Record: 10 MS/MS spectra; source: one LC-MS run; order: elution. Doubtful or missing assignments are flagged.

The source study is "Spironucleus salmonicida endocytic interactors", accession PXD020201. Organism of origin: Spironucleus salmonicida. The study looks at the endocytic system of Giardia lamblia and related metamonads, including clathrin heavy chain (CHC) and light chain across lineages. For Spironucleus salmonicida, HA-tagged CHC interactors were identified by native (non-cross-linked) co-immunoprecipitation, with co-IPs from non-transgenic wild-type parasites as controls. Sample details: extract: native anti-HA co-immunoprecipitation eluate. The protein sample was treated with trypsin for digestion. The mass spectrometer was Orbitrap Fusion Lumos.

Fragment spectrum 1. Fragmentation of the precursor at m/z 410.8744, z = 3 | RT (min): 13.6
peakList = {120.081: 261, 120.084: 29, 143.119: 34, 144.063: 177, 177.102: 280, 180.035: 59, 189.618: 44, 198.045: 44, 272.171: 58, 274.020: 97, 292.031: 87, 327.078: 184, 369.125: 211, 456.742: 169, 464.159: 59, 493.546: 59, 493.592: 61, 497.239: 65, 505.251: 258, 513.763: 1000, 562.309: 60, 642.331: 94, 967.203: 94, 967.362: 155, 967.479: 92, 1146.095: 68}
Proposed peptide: GFNNRQNQPR
Match probability: 0.90
Share of listed intensity explained: 58%
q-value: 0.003
From protein: Collagen alpha 1 chain (SS50377_16063, V6LIM5)
Position in protein: 5-14
Species: Spironucleus salmonicida
Ions assigned: 513.763: y8^2, 177.102: a2, 120.081: imm F, 505.251: y8-NH3^2, 456.742: y7^2, 642.331: y5, 497.239: y4-NH3, 272.171: y2

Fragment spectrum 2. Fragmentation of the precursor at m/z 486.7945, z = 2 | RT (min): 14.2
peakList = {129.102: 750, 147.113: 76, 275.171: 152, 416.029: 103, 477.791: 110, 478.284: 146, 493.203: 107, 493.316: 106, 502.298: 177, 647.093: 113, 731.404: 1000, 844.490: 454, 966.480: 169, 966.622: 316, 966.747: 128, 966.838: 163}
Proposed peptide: KLTQAGVGAK
Match probability: 0.95
Share of listed intensity explained: 70%
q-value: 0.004
Ions assigned: 731.404: y8, 129.102: y1-H2O, 844.490: y9, 502.298: y6, 275.171: y3, 478.284: p-NH3^2, 477.791: p-H2O^2, 147.113: y1

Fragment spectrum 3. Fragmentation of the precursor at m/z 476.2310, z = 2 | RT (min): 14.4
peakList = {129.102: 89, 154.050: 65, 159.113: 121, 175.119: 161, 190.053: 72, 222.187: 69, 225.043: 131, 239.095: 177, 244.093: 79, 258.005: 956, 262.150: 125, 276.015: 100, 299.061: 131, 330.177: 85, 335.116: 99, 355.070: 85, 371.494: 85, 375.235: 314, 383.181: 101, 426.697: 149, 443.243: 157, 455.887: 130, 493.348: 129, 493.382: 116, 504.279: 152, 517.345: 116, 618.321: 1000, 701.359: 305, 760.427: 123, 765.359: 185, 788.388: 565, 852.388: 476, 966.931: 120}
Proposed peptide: VSM[Oxidation]NEISR
Match probability: 0.99
Share of listed intensity explained: 55%
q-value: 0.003
From protein: Uncharacterized protein (SS50377_18457, V6LN54)
Position in protein: 236-243
Species: Spironucleus salmonicida
Ions assigned: 618.321: y5, 788.388: y7-CH4SO, 852.388: y7, 375.235: y3, 701.359: y6-CH4SO, 765.359: y6, 175.119: y1, 504.279: y4, 426.697: y7^2, 262.150: y2, 159.113: a2, 383.181: y6^2, 244.093: int. NE

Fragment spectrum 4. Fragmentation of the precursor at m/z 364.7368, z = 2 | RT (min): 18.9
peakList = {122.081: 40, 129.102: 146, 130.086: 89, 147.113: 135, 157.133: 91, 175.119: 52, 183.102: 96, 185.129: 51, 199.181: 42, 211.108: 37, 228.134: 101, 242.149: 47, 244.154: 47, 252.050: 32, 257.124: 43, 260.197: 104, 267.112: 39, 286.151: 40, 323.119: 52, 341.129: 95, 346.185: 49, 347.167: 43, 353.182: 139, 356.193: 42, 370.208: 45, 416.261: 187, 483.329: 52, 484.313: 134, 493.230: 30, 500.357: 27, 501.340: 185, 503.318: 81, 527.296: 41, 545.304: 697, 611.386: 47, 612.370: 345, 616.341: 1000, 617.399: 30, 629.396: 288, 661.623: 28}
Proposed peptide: unassigned

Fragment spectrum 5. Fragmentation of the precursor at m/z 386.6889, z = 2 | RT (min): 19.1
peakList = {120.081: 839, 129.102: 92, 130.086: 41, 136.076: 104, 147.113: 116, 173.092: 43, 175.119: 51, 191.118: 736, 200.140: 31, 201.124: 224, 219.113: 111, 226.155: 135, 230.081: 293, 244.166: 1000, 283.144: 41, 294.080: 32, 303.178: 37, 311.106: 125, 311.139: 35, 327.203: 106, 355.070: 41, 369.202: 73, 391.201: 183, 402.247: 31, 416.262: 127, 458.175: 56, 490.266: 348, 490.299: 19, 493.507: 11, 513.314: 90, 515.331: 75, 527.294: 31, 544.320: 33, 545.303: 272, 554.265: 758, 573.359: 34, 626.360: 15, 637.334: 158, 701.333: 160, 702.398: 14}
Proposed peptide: not identified

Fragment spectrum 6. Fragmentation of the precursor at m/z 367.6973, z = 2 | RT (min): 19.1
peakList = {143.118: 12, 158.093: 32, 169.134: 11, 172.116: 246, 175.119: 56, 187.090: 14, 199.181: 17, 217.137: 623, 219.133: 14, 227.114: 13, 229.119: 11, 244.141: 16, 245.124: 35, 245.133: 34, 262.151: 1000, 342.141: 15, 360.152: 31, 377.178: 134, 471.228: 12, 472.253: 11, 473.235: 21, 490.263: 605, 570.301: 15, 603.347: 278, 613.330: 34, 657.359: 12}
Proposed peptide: not identified

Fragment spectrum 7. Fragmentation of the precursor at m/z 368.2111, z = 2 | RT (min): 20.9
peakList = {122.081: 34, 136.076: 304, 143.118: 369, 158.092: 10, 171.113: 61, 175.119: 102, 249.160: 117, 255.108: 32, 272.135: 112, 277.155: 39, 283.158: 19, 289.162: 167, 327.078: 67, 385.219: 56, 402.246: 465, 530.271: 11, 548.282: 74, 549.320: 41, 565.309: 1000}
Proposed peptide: unassigned

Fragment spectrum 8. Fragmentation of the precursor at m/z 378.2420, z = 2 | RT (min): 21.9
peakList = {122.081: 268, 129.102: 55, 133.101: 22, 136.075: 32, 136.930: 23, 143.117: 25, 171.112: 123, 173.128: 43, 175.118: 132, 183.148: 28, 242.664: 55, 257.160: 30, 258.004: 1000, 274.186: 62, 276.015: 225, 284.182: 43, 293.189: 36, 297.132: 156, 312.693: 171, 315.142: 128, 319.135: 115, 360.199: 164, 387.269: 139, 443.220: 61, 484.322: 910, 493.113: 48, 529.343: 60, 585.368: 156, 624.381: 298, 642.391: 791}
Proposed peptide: IGTPLVR
Match probability: 0.98
Share of listed intensity explained: 55%
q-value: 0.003
From protein: Uncharacterized protein (SS50377_14055, V6LN60)
Position in protein: 313-319
Species: Spironucleus salmonicida
Ions assigned: 484.322: y4, 642.391: y6, 624.381: y6-H2O, 312.693: y6-H2O^2, 585.368: y5, 387.269: y3, 175.118: y1, 171.112: b2, 274.186: y2, 242.664: y4^2, 284.182: y5-H2O^2, 293.189: y5^2, 257.160: y2-NH3, 143.117: a2

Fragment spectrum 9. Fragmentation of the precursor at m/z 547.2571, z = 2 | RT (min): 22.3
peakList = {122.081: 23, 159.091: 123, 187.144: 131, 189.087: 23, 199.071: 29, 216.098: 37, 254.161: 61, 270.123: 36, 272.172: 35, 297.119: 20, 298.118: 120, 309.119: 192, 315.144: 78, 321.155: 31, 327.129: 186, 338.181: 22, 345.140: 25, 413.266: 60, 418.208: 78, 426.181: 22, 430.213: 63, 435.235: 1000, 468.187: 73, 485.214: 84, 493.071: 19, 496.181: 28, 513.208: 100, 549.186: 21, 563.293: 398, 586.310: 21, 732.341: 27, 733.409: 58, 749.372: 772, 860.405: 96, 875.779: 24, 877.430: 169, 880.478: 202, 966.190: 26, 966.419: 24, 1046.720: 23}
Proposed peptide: ESQWQPRY
Match probability: 0.98
Share of listed intensity explained: 71%
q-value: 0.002
From protein: Malate dehydrogenase (SS50377_19181, K7R1I6)
Position in protein: 544-551
Species: Spironucleus salmonicida
Ions assigned: 435.235: y3, 749.372: y5, 563.293: y4, 327.129: b3-H2O, 877.430: y6, 159.091: imm W, 513.208: b4-H2O, 860.405: y6-NH3, 418.208: y3-NH3, 315.144: int. QW, 254.161: int. PR, 216.098: int. SQ, 321.155: y2-NH3, 199.071: b2-H2O, 732.341: y5-NH3, 345.140: b3, 189.087: a2, 338.181: y2

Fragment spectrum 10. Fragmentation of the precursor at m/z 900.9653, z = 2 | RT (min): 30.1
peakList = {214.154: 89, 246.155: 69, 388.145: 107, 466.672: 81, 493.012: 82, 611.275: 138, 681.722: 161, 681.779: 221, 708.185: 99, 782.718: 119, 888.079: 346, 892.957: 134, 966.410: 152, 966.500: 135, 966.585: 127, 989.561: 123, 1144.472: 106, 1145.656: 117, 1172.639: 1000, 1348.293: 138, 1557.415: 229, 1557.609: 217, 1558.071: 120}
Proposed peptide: QITGNDPSSPGFLGAIAR
Match probability: 0.60
Ions assigned: 1172.639: y12, 611.275: b6-H2O, 388.145: int. TGND, 214.154: a2, 246.155: y2